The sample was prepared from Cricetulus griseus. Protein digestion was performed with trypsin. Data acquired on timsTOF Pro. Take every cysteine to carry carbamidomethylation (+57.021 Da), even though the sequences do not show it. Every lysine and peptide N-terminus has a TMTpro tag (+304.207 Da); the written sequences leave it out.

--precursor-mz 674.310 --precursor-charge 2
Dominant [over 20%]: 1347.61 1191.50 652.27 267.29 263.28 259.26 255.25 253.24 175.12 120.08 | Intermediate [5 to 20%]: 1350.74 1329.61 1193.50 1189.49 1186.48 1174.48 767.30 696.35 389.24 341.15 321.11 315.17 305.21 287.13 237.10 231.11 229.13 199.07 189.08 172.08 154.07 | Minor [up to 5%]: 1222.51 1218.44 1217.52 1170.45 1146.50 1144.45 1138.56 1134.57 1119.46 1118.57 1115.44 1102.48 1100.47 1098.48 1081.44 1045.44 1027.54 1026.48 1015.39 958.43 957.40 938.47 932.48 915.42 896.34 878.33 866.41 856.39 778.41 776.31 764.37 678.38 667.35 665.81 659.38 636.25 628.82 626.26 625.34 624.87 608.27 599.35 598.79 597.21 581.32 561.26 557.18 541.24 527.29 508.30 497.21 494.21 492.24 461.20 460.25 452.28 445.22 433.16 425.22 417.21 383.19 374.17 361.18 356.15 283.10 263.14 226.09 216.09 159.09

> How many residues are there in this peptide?
It contains 8 residues.

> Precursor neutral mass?
By the relation M = (m/z − 1.00728) × 2, M is 1346.605 Da.

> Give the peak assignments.
175.12 y1 +R
492.24 y4 +TSE
652.27 y5 +C
767.30 y6 +D
896.34 y7 +E
452.28 b1 +F
581.32 b2 +E
696.35 b3 +D
856.39 b4 +C
287.13 y2-NH3
374.17 y3-NH3
878.33 y7-H2O
1347.61 p
120.08 imm F

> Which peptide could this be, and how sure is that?
FEDCTSER [confident]

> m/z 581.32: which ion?
That peak, m/z 581.32, is b2: the first 2 residues (FE), charge 1+.